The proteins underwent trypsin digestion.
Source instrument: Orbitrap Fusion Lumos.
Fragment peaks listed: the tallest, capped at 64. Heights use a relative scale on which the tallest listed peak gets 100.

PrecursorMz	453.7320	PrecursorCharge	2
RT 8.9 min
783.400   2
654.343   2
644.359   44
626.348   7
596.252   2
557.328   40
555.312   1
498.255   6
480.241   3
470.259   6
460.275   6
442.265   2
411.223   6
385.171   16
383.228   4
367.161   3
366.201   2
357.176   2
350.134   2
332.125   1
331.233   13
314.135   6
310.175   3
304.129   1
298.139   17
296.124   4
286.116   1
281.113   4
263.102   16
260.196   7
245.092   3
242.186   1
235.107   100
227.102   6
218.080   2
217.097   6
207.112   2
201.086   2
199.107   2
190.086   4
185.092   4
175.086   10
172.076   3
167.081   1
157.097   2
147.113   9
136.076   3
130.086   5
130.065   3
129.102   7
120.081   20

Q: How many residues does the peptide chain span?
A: 8 residues.

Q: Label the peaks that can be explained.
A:
Imm-F: 120.081
y1-H2O: 129.102
y1-NH3: 130.086
y1: 147.113
int. SP-CO: 157.097
int. SP-H2O: 167.081
int. SP: 185.092
int. PE-CO: 199.107
int. EA: 201.086
int. PE: 227.102
a2: 235.107
y2-H2O: 242.186
b2-H2O: 245.092
y2: 260.196
b2: 263.102
int. SPE-H2O: 296.124
int. PEA: 298.139
int. SPE: 314.135
y3: 331.233
b3-H2O: 332.125
b3: 350.134
int. SPEA: 385.171
int. PEAL: 411.223
y4-H2O: 442.265
y4: 460.275
y5: 557.328
y6-H2O: 626.348
y6: 644.359

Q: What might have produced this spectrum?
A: DFSPEALK, 0.99

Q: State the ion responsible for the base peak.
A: The peak at m/z 235.107 is assigned to a2, which represents the first 2 residues (DF), charge 1+, minus CO.

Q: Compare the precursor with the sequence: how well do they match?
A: Referenced to the computed m/z of 453.7320, the error is 0.0 ppm.

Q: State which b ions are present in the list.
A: b2 and b3.